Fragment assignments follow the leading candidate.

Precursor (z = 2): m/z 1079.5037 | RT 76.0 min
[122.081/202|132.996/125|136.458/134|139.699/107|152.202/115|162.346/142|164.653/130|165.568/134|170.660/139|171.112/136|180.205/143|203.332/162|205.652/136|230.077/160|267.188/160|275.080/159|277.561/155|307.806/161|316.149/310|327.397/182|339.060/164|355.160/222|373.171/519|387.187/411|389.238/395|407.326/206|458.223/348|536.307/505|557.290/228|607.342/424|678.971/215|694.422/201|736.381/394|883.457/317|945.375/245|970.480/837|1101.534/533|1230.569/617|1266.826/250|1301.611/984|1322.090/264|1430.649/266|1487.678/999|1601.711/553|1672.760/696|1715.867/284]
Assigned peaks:
y3: 389.238
y4: 536.307
y5: 607.342
y6: 736.381
y7: 883.457
y8: 970.480
y9: 1101.534
y10: 1230.569
y11: 1301.611
y12: 1430.649
y13: 1487.678
y14: 1601.711
y15: 1672.760
b2: 171.112
b4: 373.171
b6: 557.290
b4-H2O: 355.160
int(SDL): 316.149
int(SDLA): 387.187
Proposed sequence: AVSDLANGEAEMSFEAFLEK
Conf.: 0.99
Modified residues: none
Formula: C94H144N22O34S
Calculated monoisotopic mass: 2156.9936 Da
Precursor error: -0.3 ppm
Explained intensity: 66%
Backbone bonds with an ion: 15 of 19
Species: Staphylococcus aureus
Neutral mass: 2156.993 Da

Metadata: Species sampled: Staphylococcus aureus. Sample details: extract: insoluble protein fraction, trypsin digest. enzyme=trypsin. For these measurements the instrument was Q Exactive.